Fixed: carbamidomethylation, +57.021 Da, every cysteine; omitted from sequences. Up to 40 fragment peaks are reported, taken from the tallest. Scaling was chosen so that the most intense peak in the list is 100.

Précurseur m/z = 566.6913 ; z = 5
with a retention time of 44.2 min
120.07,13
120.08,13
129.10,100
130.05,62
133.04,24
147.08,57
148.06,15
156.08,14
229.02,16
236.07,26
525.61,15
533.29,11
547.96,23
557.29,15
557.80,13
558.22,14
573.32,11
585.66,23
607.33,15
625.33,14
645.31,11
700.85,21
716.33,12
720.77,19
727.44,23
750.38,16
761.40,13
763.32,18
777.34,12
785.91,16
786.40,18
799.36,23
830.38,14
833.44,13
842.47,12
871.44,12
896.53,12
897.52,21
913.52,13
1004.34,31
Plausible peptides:
1) KWQVSREDQDKVAVLSQNRTENAQ, 90%
Mods: none
Precursor mass error: +1.3 ppm
Share of listed intensity explained: 28%
Bond coverage: 7 of 23
Source protein: Acetyl-CoA acetyltransferase, cytosolic (ACAT2, Q9BWD1)
Measured neutral mass: 2828.420 Da
Assigned peaks: 130.05 y1-NH3; 147.08 y1; 700.85 b11 2+; 786.40 b13 2+ isotope; 785.91 b13 2+; 750.38 b12 2+; 557.29 b14 3+; 833.44 b21 3+; 871.44 b22 3+

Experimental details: The sample was taken from Homo sapiens. Peptides were generated by digestion with Lys-N. Data were collected with HCD fragmentation on Orbitrap Eclipse.